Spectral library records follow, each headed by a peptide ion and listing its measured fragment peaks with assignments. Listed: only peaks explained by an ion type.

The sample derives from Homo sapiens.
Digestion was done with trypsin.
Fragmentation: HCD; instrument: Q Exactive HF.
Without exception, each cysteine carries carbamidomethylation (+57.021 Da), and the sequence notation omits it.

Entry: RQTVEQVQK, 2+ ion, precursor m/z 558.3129
101.07		39 Imm-Q
129.10		63 y1-H2O
130.09		29 y1-NH3
147.11		47 y1
228.13		14 internal QV
257.16		28 y2-H2O
258.14		51 y2-NH3
275.17		29 y2
371.70		21 b6^2
374.24		12 y3
421.23		6 b7^2
485.28		24 b4
549.31		6 precursor-H2O^2
549.80		49 precursor-NH3^2
614.32		56 b5
714.38		9 a6
725.36		7 b6-NH3
742.39		100 b6
813.46		73 y7-H2O
824.43		9 b7-NH3
841.45		89 b7
941.52		19 y8-H2O
969.51		40 b8
Confidence: 99%

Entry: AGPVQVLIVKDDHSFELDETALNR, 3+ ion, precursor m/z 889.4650
101.07		30 a2
110.07		16 Imm-H
120.08		22 Imm-F
129.07		13 b2
155.08		13 internal GP
169.13		100 internal PV-CO
175.12		33 y1
197.13		26 internal PV
226.12		53 b3
228.13		24 internal VQ
297.19		99 a4
325.19		71 b4
424.26		24 internal PVQV
436.22		15 b5-NH3
453.25		35 b5
552.31		33 b6
574.33		13 y5
665.40		21 b7
703.37		44 y6
716.35		16 y12^2
773.86		16 y13^2
818.40		40 y7
846.78		25 y22^3
883.79		17 precursor-NH3^3
895.42		25 y15^2
931.48		42 y8
944.95		45 y16^2
1001.49		38 y17^2
1002.00		63 y17^2 iso1
1058.04		97 y18^2
1060.52		34 y9
1107.56		63 y19^2
1163.09		43 y20-NH3^2
1171.60		41 y20^2
1172.10		64 y20^2 iso1
1207.60		29 y10
1221.13		17 y21^2
1294.62		39 y11
1431.68		25 y12
Confidence: 99%